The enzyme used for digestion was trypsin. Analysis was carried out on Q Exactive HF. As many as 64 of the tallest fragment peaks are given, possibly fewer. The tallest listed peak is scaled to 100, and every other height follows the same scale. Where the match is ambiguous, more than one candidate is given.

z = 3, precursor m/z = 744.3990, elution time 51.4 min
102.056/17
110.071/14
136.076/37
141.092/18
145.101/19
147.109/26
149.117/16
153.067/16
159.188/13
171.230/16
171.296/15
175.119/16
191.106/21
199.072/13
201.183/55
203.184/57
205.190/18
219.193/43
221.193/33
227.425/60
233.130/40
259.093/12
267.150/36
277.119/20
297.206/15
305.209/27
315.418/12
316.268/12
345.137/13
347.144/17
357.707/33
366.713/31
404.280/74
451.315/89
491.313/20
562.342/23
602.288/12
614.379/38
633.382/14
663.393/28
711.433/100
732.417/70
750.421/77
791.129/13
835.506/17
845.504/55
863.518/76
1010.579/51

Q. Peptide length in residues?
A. A total of 14 residues.

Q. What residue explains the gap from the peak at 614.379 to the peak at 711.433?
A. The match is proline (P): gap 97.054, residue mass 97.053.

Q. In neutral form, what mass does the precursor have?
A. Mass (neutral) 2230.175 Da, computed as (m/z − 1.00728) × 3.

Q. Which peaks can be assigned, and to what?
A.
| m/z | ion |
|---|---|
| 451.315 | y1 +K[iTRAQ8plex] |
| 614.379 | y2 +Y |
| 711.433 | y3 +P |
| 404.280 | b1 +[iTRAQ8plex]-V |
| 491.313 | b2 +S |
| 562.342 | b3 +A |
| 663.393 | b4 +T |
| 750.421 | b5 +S |
| 863.518 | b6 +I |
| 1010.579 | b7 +F |
| 732.417 | b5-18 |
| 845.504 | b6-18 |
| 277.119 | int FE |
| 102.056 | immonium E |
| 136.076 | immonium Y |
| 305.209 | intact tag |

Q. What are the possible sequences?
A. [iTRAQ8plex]-VSATSIFFESM[Oxidation]PYK[iTRAQ8plex]
Assignment confidence: 0.99

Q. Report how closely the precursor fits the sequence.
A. Theoretical m/z 744.4008; mass error -2.4 ppm.